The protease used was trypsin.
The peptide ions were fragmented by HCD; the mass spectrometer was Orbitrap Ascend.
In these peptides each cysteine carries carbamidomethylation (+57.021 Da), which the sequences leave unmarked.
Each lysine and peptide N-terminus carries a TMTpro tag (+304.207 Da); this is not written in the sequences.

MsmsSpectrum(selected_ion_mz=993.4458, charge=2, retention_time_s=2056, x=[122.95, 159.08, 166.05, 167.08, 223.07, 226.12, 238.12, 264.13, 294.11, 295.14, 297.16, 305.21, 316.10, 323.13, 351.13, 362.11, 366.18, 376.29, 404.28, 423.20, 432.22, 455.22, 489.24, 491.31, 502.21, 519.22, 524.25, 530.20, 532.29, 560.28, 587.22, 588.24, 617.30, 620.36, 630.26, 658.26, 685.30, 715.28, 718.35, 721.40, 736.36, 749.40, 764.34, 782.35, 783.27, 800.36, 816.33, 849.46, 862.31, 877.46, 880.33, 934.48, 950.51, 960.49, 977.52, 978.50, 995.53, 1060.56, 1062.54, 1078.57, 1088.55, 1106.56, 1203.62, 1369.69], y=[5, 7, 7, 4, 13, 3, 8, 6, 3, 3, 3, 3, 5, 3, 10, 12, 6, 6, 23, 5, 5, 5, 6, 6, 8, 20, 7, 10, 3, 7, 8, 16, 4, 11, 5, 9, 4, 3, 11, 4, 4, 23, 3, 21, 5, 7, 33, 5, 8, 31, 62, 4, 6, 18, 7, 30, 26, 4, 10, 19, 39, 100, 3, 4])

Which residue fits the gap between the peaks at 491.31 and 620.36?
With a residue mass of 129.04, glutamate (E) matches the gap of 129.05.

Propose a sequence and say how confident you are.
1) VSEEQTQPPS(ph)PAGAGM(ox), 99%

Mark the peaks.
y2-CH4SO 159.08, y1 166.05, y2 223.07, internal QP 226.12, y3 294.11, internal PAGA 297.16, whole tag 305.21, y4 351.13, internal PPS(ph) 362.11, a1 376.29, b1 404.28, y6-CH4SO 455.22, b2 491.31, y6 519.22, internal PPS(ph)PA 530.20, internal PPS(ph)PAG 587.22, y7-H3PO4 588.24, b3 620.36, y8-H3PO4 685.30, a4 721.40, b4 749.40, y9-H3PO4 782.35, y8 783.27, y9-CH4SO 816.33, a5 849.46, y9-H2O 862.31, b5 877.46, y9 880.33, a6 950.51, b6-H2O 960.49, b6 978.50, a7 1078.57, b7-H2O 1088.55, b7 1106.56, b8 1203.62, b10-H3PO4 1369.69

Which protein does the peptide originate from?
Gamma-interferon-inducible protein 16 (IFI16, Q16666), residues 144 to 159.

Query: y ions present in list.
y1, y2, y3, y4, y6, y8 and y9.